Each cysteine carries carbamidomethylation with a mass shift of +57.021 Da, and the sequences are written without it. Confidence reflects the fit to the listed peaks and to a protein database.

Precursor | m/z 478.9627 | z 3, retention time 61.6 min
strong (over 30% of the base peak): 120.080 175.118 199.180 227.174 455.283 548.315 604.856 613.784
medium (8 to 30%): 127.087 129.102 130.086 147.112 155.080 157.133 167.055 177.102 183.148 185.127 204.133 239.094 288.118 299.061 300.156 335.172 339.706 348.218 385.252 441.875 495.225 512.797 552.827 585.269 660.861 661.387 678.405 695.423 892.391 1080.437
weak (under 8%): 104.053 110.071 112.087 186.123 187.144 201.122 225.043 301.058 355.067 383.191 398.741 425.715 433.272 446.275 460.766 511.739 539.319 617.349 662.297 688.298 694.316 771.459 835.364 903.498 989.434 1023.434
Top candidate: LLIADLTPGRPLR 0.99
Share of listed intensity explained: 55%
Backbone bonds with an ion: 8 of 12
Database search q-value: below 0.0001
From protein: Exopolyphosphatase (gppA, A0A0K2GAY6)
Residues: 23-35
Measured neutral mass: 1433.866 Da
What each peak is: 175.118 is y1, 385.252 is y3, 695.423 is y6, 348.218 is y6^2, 398.741 is y7^2, 455.283 is y8^2, 512.797 is y9^2, 548.315 is y10^2, 604.856 is y11^2, 227.174 is b2, 678.405 is y6-NH3, 339.706 is y6-NH3^2, 446.275 is y8-H2O^2, 199.180 is a2, 127.087 is int PG-CO, 155.080 is int PG, 157.133 is int IA-CO, 185.127 is int IA, 300.156 is int IAD, 112.087 is imm. R-NH3

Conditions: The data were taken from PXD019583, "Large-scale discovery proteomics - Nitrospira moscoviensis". Taxon: Nitrospira moscoviensis. The sample: run type: fraction series; strain: M-1; genome: NZ_CP011801.1; material: cells; medium: NOB mineral salts medium with nitrite; setting: membrane bioreactor, steady state; extract: soluble protein fraction, high pH reversed-phase fractionated; fraction: high pH fraction 8. Proteins were subjected to digestion with trypsin. MS/MS acquired on Q Exactive.